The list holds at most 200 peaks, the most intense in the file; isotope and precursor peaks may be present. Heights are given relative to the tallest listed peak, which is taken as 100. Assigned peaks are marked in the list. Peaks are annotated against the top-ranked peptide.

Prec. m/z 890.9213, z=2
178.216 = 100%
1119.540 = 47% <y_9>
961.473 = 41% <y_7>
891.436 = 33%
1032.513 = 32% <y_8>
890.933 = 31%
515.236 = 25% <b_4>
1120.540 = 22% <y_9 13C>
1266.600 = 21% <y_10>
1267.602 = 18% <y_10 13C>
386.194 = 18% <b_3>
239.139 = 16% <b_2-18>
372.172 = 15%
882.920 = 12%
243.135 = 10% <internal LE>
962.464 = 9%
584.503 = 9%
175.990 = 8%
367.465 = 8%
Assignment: (ac)-TLEEFSAGEQK(gg)TER
Reliability: 90%
Matched intensity: 53%
Cleavages seen: 5 of 13
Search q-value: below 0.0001
Protein's organism: Homo sapiens

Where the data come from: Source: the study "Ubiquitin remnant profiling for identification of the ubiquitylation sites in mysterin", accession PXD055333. Sample organism: Homo sapiens. Experimental condition: strain: HEK293T; material: cells; extract: K-ε-GG ubiquitin remnant peptide enrichment. Digest: trypsin. Fragmentation by HCD; spectra measured on Orbitrap Fusion Lumos.